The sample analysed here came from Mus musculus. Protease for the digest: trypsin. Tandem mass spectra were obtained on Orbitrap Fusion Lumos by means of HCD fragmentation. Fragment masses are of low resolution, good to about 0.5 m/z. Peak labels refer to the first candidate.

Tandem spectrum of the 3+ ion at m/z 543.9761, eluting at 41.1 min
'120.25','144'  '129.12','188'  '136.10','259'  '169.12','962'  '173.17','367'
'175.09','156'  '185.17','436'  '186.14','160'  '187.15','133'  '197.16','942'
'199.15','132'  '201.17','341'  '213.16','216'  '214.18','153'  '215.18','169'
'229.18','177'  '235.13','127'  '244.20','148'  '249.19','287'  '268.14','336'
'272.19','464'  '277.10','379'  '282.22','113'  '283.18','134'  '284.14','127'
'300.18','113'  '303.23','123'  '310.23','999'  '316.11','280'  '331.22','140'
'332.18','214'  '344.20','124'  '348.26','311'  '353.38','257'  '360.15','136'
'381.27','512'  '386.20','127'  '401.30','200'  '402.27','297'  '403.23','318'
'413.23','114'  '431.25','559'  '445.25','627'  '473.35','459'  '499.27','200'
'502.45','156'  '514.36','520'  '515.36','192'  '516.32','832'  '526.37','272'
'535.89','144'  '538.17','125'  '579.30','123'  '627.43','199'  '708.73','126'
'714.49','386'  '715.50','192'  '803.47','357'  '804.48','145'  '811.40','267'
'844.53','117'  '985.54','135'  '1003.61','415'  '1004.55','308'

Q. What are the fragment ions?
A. 175.09 (y1), 272.19 (y2), 514.36 (y4), 627.43 (y5), 714.49 (y6), 516.32 (y9^2), 300.18 (b5^2), 803.47 (b7), 402.27 (b7^2), 1003.61 (b9), 502.45 (b9^2), 985.54 (b9-18), 201.17 (b3^2 or y3^2), 401.30 (y3 or b3), 538.17 (precursor-18^3), 120.25 (imm. F), 515.36 (y4 M+1), 715.50 (y6 M+1), 804.48 (b7 M+1), 1004.55 (b9 M+1)

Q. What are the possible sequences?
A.
1. LRMPTFGLSLLEPR (firm)

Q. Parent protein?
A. Periaxin (Prx, O55103), residues 391 to 404.

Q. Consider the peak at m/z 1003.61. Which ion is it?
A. Identity of m/z 1003.61: b9 - the first 9 residues (LRMPTFGLS), charge 1+.